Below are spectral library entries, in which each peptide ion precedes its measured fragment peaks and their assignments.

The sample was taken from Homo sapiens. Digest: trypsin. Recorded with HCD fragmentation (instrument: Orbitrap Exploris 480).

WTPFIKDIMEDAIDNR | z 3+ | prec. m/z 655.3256
	120.081 = 76 <immonium F>
	129.102 = 34
	130.065 = 34
	136.075 = 100
	157.096 = 16
	159.092 = 27 <immonium W>
	170.097 = 11
	175.119 = 39 <y1>
	185.092 = 15
	193.097 = 67
	217.134 = 22 <int PF-CO>
	228.469 = 29
	242.125 = 15
	244.093 = 11
	245.128 = 41 <int PF>
	260.140 = 17 <a2>
	271.109 = 15
	288.138 = 16
	288.202 = 69
	289.161 = 41 <y2>
	404.188 = 15 <y3>
	517.272 = 15 <y4>
	588.309 = 24 <y5>
	693.366 = 14
	703.334 = 21 <y6>
	793.403 = 12
	832.379 = 23 <y7>
	838.917 = 16 <y14++>
	963.419 = 22 <y8>
	968.978 = 12
	974.540 = 17
	1042.501 = 15
	1076.507 = 16 <y9>
	1094.504 = 12
	1150.546 = 12
	1151.050 = 20
	1191.536 = 29 <y10>
	1192.521 = 15
	1319.612 = 19
	1320.632 = 13
P(correct): 99%

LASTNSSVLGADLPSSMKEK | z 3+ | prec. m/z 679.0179
	120.081 = 13
	129.066 = 6 <int GA>
	129.102 = 28 <y1-H2O>
	136.076 = 21
	147.113 = 11 <y1>
	157.134 = 53 <a2>
	159.077 = 8 <int AS>
	175.119 = 10
	185.129 = 38 <b2>
	201.123 = 11
	202.083 = 6 <int NS>
	203.122 = 7
	228.470 = 8
	244.093 = 10 <int GAD>
	258.109 = 8
	357.175 = 11 <int LGAD>
	370.171 = 6
	403.708 = 25 <y7++>
	404.252 = 7 <y3>
	531.260 = 8 <int PSSMK>
	540.240 = 6
	558.254 = 9
	622.325 = 10 <y5>
	630.290 = 7
	638.327 = 7 <y12++>
	643.307 = 7 <b7-H2O>
	660.305 = 8 <int PSSMKE>
	709.354 = 14 <y6>
	742.370 = 10 <b8-H2O>
	788.394 = 8 <y7-H2O>
	806.407 = 100 <y7>
	919.491 = 22 <y8>
	925.954 = 8 <y18++>
	961.475 = 6 <y19++>
	1034.516 = 21 <y9>
	1105.561 = 14 <y10>
	1127.587 = 7
	1162.579 = 57 <y11>
	1275.660 = 36 <y12>
	1374.737 = 8 <y13>
P(correct): 99%